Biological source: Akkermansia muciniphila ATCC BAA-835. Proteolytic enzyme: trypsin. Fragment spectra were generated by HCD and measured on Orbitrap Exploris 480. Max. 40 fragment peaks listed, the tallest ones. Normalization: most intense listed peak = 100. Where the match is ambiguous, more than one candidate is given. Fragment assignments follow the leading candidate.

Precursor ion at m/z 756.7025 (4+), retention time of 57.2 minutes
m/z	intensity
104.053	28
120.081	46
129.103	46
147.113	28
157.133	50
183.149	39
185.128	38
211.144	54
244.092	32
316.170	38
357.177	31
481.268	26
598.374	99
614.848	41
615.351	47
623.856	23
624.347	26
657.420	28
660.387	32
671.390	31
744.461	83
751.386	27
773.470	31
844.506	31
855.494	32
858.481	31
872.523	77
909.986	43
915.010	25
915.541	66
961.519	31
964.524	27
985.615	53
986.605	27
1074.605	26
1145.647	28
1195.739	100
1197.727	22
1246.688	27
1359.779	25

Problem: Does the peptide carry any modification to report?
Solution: No, there is none to report.

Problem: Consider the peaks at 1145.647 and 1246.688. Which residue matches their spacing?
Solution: The step is 101.041; threonine (T) has residue mass 101.048 and matches it.

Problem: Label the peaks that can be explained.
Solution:
- y1 +K, 147.113
- y6, 657.420
- y7 +S, 744.461
- y8 +Q, 872.523
- y9 +L, 985.615
- y11 +PL, 1195.739
- y11^2+, 598.374
- b2 +AL, 185.128
- b3 +M, 316.170
- b8, 961.519
- b8^2+, 481.268
- b9 +L, 1074.605
- b10 +A, 1145.647
- b11 +T, 1246.688
- b11^2+, 623.856
- b12 +L, 1359.779
- b16^2+, 858.481
- b17^2+ +L, 915.010
- y1-H2O, 129.103
- y8-NH3, 855.494
- b11-H2O^2+, 614.848
- b11-NH3^2+, 615.351
- b12-H2O^2+, 671.390
- a2, 157.133
- int LP-CO, 183.149
- int LP, 211.144
- int DAG, 244.092
- int IDAG, 357.177
- immonium M, 104.053
- immonium F, 120.081

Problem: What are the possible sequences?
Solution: ALMIFTRQLATLIDAGLPLLQSLNVLAK, probability 99%

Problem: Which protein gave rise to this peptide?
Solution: Type II secretion system protein (Amuc_1584, B2ULL7), residues 78 to 105.

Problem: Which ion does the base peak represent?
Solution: The ion y11 gives the peak at m/z 1195.739; it corresponds to the last 11 residues (PLLQSLNVLAK), charge 1+.

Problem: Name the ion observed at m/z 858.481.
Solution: The ion b16^2+ gives the peak at m/z 858.481; it corresponds to the first 16 residues (ALMIFTRQLATLIDAG), charge 2+.

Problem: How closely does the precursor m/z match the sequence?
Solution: The calculated m/z is 756.6977, so the error is +6.3 ppm.